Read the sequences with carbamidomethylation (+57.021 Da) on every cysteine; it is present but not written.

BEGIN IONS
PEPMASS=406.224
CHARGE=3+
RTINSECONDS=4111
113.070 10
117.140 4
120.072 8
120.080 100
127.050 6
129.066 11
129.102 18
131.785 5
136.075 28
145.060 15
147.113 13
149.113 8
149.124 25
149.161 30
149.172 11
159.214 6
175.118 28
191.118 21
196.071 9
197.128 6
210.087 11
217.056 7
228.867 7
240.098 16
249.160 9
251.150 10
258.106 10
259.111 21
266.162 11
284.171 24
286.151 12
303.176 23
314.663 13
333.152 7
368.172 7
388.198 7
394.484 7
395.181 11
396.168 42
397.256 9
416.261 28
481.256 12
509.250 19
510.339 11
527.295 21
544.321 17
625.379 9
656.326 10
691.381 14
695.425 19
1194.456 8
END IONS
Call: QFHLFQLQR (confidence 0.99)
Modifications: none
Elemental formula: C57H85N17O13
Share of listed intensity explained: 45%
Cleavages seen: 5 of 8
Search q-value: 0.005
Taxon: Homo sapiens
Neutral mass: 1215.650 Da
Residues whose order the peaks leave open: Q1-L4
Fragment assignments:
y1	175.118
y2	303.176
y3	416.261
y4	544.321
y5	691.381
y2-NH3	286.151
y4-NH3	527.295
b2-NH3	259.111
b3-H2O	395.181
b3-NH3	396.168
b4-NH3	509.250
b5-NH3	656.326
int(HL)	251.150
imm(F)	120.080

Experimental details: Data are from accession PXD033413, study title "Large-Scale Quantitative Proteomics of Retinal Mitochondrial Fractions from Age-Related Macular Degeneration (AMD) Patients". Source organism: Homo sapiens. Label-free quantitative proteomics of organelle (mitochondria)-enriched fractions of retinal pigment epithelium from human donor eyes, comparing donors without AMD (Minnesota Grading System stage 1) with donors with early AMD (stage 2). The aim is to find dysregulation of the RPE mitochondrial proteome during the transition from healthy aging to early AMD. Sample conditions: material: retinal pigment epithelium, organelle-enriched fraction; clinical group: early AMD (Minnesota Grading System stage 2). Protease: trypsin. The mass spectrometer used for acquisition was Orbitrap Fusion Lumos.